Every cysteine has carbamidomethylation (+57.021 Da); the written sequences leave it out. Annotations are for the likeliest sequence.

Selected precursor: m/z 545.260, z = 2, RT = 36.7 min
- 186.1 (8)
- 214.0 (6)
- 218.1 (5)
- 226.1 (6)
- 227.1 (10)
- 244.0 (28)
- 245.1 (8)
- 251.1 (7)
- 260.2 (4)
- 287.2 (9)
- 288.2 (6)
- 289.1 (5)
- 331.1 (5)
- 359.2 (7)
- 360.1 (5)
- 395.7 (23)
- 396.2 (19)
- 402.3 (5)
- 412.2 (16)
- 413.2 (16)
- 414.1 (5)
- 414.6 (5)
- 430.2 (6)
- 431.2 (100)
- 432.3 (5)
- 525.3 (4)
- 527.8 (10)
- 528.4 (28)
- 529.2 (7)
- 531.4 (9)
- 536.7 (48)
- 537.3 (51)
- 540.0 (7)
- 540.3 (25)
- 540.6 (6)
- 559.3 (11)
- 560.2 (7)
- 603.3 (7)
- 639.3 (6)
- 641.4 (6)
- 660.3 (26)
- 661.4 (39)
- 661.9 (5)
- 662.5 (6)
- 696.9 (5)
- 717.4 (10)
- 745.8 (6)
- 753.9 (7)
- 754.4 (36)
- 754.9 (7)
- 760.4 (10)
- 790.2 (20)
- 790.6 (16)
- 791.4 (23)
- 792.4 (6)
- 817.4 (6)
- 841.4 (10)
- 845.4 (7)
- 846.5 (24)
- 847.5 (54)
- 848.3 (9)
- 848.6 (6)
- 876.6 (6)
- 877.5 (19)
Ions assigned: y3+ +NLR 402.3, y4+ +E 531.4, y5+ +E 660.3, y7+ +SV 846.5, b2+ +DQ 244.0, b3+ +S 331.1, b4+ +V 430.2, b5+ +E 559.3, b2-H2O+ 226.1, b2-NH3+ 227.1, b4-H2O+ 412.2, b4-NH3+ 413.2, b4-NH3+ isotope 414.1
Peptide call: DQSVEENLR
Confidence: very high
Modifications: none; Formula: C43H72N14O19; Calculated monoisotopic mass: 1088.5098 Da; Explained intensity: 18%; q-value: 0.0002; Protein match: glutamate--tRNA ligase (AB1Y20_018074, A0AB34JQQ0); Organism: Prymnesium parvum; Observed mass: 1088.505 Da; Order taken from the database: D1-Q2, N7-R9

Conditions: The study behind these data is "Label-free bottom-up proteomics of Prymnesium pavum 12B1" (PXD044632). Sample organism: Prymnesium parvum. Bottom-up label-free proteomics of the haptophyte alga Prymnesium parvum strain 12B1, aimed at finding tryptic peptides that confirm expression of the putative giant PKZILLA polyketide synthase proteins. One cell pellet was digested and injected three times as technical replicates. The peptides result from digestion with trypsin. Data were collected with CID fragmentation on Orbitrap Fusion. Fragments were measured at unit resolution, so match them within 0.5 m/z.